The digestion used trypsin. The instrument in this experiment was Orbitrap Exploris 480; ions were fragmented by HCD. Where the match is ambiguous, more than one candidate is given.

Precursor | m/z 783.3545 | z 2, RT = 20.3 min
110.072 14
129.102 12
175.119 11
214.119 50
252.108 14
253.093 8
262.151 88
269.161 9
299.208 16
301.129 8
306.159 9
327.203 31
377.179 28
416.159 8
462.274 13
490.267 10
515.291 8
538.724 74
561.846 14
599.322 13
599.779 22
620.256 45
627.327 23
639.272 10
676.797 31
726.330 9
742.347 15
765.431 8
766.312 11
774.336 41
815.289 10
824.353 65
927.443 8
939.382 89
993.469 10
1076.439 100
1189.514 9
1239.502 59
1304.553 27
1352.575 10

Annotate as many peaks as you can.
175.12 -> y1; 262.15 -> y2; 377.18 -> y3; 639.27 -> y5; 824.35 -> y7; 939.38 -> y8; 1076.44 -> y9; 538.72 -> y9 2+; 1239.50 -> y10; 620.26 -> y10 2+; 1352.58 -> y11; 676.80 -> y11 2+; 726.33 -> y12 2+; 214.12 -> b3; 327.20 -> b4; 490.27 -> b5; 627.33 -> b6; 742.35 -> b7; 1304.55 -> b12; 299.21 -> a4; 462.27 -> a5; 253.09 -> internal HD; 301.13 -> internal YH; 416.16 -> internal YHD; 110.07 -> H immonium

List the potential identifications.
GGVLYHDGQFDDSR, near certain

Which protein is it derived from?
Glycerol-3-phosphate dehydrogenase (Celly_0790, F0RCE5, Cellulophaga lytica), residues 158 to 171.

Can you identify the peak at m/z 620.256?
m/z: 620.256 | Ion: y10 2+ | Description: the last 10 residues (YHDGQFDDSR), charge 2+

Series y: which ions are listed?
y1, y2, y3, y5, y7, y8, y9, y10, y11 and y12.